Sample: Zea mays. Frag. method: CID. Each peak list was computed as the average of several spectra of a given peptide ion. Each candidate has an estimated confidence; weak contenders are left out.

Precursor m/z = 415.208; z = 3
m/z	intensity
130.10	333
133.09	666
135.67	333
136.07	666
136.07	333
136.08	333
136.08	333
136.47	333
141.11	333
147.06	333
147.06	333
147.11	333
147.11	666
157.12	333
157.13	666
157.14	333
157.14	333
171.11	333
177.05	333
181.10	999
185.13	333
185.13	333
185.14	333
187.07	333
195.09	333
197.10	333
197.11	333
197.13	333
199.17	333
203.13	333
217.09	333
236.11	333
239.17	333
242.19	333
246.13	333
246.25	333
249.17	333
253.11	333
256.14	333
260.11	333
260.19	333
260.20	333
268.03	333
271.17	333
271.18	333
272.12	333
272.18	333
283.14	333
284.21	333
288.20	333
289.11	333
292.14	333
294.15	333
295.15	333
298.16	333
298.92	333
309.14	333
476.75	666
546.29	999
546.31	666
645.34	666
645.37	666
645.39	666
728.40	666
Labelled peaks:
147.11 → y1+
260.20 → y2+
728.40 → y6+
476.75 → y8++
292.14 → b2+
242.19 → y2-H2O+
136.07 → immonium Y
ID: YQSHFSAYIK [probable, 90%]
Molecular formula: C59H82N14O16; Explained intensity: 13%; Bond coverage: 4 of 9